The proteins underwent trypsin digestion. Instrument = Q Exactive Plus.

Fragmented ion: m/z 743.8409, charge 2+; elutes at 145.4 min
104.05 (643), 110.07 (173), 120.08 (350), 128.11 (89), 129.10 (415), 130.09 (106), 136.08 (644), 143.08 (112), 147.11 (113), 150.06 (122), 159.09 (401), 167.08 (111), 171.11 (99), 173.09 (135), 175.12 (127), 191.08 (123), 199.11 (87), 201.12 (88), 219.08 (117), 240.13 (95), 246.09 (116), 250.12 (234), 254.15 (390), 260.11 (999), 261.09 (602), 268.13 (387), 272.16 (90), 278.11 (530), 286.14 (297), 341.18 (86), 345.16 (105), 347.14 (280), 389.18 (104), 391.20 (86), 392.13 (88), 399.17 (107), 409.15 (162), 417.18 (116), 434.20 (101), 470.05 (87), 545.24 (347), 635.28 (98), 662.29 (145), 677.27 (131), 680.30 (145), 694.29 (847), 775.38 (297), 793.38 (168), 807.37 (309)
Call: ATVMNYLPTSMQM (prob. 99%)
Molecular formula: C63H103N15O20S3
Theoretical neutral mass: 1485.6666 Da
Matched intensity: 75%
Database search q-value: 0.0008
Measured neutral mass: 1485.667 Da
Peak identities:
104.05 imm M
136.08 imm Y
150.06 y1
171.11 internal PT-CO
173.09 b2
191.08 internal SM-CO
199.11 internal PT
201.12 internal TV
219.08 internal SM
246.09 internal MN
254.15 b3-H2O
260.11 y2-H2O
261.09 y2-NH3
268.13 internal PTS-H2O
272.16 b3
278.11 y2
286.14 internal PTS
345.16 internal VMN
347.14 internal SMQ
391.20 internal NYL
392.13 y3-NH3
409.15 y3
417.18 internal PTSM
545.24 internal PTSMQ
662.29 b6-H2O
677.27 y6-NH3
680.30 b6
694.29 y6
775.38 b7-H2O
793.38 b7
807.37 y7